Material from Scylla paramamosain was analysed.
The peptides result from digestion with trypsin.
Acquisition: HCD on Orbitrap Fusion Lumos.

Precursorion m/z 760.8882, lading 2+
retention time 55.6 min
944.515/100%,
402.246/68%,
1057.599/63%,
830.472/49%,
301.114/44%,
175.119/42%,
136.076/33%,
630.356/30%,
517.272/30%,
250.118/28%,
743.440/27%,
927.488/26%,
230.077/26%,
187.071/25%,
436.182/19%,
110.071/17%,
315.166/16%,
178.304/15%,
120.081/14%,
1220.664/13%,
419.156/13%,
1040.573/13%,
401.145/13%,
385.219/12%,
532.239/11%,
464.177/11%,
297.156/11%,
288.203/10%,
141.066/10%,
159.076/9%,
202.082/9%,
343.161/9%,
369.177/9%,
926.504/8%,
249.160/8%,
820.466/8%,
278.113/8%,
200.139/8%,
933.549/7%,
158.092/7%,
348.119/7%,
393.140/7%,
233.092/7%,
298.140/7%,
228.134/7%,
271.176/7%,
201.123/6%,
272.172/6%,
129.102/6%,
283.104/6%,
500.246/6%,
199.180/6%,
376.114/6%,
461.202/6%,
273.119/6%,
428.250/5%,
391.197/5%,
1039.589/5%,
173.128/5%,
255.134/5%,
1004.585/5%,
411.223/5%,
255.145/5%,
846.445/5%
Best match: ADNYLNSLIDNIR
Probability: 99%
Elemental formula: C65H105N19O23; Share of listed intensity explained: 80%; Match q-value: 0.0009; Observed mass: 1519.762 Da
Interpreted peaks: y8 944.515; y3 402.246; y9 1057.599; y7 830.472; b3 301.114; y1 175.119; immonium Y 136.076; y5 630.356; y4 517.272; int. NY-CO 250.118; y6 743.440; y8-NH3 927.488; int. DN 230.077; b2 187.071; a4 436.182; int. LNS 315.166; y10 1220.664; y9-NH3 1040.573; y3-NH3 385.219; b4 464.177; int. LNS-H2O 297.156; y2 288.203; a2 159.076; int. NS 202.082; int. IDN 343.161; y8-H2O 926.504; int. NY 278.113; int. LN-CO 200.139; y1-NH3 158.092; int. DNY 393.140; int. LN 228.134; y2-NH3 271.176; int. SL 201.123; b3-H2O 283.104; y4-NH3 500.246; a3 273.119; int. LNSL 428.250; int. NYL 391.197; y9-H2O 1039.589; int. SL-CO 173.128